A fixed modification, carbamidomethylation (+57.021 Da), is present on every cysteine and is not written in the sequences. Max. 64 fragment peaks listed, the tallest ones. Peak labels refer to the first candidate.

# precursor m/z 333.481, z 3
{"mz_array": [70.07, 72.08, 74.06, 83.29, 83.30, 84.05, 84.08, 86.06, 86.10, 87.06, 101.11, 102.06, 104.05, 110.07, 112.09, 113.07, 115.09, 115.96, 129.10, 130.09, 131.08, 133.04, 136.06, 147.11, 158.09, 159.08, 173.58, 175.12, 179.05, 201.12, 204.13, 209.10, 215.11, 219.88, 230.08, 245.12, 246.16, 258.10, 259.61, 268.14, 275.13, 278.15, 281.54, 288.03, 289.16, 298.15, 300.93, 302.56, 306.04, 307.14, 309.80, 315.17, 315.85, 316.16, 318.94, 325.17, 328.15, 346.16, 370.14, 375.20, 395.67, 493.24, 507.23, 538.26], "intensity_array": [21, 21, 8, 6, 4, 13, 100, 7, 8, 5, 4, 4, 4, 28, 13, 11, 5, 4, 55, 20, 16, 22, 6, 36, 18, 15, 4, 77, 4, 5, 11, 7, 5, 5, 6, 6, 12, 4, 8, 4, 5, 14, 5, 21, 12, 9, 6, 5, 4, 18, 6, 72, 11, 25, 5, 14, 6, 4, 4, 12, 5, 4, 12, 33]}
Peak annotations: imm. K-NH3 = 84.08, y1-H2O = 129.10, y1 = 147.11, imm. H = 110.07, imm. C(cam) = 133.04, imm. V = 72.08, y1-NH3 = 130.09, y2 = 307.14, y1^2 = 74.06, b2 = 209.10, y7^3 = 309.80, b3-H2O = 328.15, y6^2 = 395.67, imm. K = 101.11, y4 = 493.24, b3 = 346.16, b3^2 = 173.58
Peptide: AHHCSVCK
Match confidence: 0.99
Formula: C39H63N15O12S2; Calculated monoisotopic mass: 997.4222 Da; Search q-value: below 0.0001; Order taken from the database: S5-V6

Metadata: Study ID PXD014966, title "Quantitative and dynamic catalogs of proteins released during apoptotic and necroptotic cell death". Material from Homo sapiens was analysed. Recorded for this sample: time: 7 h; method: label-free. Enzyme used for proteolysis: trypsin. Fragment ions were generated by HCD.